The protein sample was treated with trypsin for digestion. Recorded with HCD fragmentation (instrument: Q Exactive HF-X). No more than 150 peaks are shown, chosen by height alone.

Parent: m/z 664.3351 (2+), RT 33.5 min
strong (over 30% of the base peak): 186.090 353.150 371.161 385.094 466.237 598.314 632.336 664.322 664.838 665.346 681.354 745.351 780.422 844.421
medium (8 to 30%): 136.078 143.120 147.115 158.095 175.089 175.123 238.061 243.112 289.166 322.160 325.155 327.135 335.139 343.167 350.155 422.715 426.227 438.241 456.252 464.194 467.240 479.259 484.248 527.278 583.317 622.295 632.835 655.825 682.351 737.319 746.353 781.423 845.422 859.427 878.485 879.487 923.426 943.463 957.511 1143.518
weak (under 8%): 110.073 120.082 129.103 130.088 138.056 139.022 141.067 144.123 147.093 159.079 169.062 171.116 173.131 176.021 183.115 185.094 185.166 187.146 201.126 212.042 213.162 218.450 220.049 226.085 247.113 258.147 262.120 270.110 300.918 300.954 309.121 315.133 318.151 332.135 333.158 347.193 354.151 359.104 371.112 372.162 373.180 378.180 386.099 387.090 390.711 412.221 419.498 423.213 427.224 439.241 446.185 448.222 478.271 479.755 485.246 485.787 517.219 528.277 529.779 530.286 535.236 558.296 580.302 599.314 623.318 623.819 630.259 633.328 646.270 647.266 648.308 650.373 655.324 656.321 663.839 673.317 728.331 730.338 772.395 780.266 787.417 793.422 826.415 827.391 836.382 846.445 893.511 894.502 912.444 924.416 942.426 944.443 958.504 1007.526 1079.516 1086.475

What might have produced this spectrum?
(pyro)-QGTTIVM(ox)ATHNR (prob. 99%)

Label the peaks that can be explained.
y1: 175.12
y2: 289.17
y3: 426.23
y4: 527.28
y5: 598.31
y6: 745.35
y6^2: 373.18
y7: 844.42
y7^2: 422.72
y8: 957.51
y8^2: 479.26
y9^2: 529.78
y10^2: 580.30
b2: 169.06
b3: 270.11
b4: 371.16
b5: 484.25
b6: 583.32
y1-NH3: 158.10
y6-CH4SO: 681.35
y6-NH3: 728.33
y7-CH4SO: 780.42
y7-H2O: 826.42
y7-NH3: 827.39
y7-CH4SO^2: 390.71
y8-CH4SO: 893.51
b4-H2O: 353.15
b5-H2O: 466.24
a2: 141.07
a4: 343.17
a5: 456.25
precursor-CH4SO^2: 632.34
precursor-H2O^2: 655.32
precursor-NH3^2: 655.83
GT internal: 159.08
IV-CO internal: 185.17
IV internal: 213.16
VM(ox) internal: 247.11
VM(ox)A internal: 318.15
imm(H): 110.07
b4-H2O M+1: 354.15
b4 M+1: 372.16
y7^2 M+1: 423.21
b5-H2O M+1: 467.24
y4 M+1: 528.28
y5 M+1: 599.31
precursor-CH4SO^2 M+1: 632.84
precursor-NH3^2 M+1: 656.32
y6-CH4SO M+1: 682.35
y6 M+1: 746.35
y7-CH4SO M+1: 781.42
y7 M+1: 845.42

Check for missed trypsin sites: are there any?
Missed cleavages: none.

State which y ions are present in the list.
y1, y2, y3, y4, y5, y6, y7, y8, y9 and y10.

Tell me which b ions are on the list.
b2, b3, b4, b5 and b6.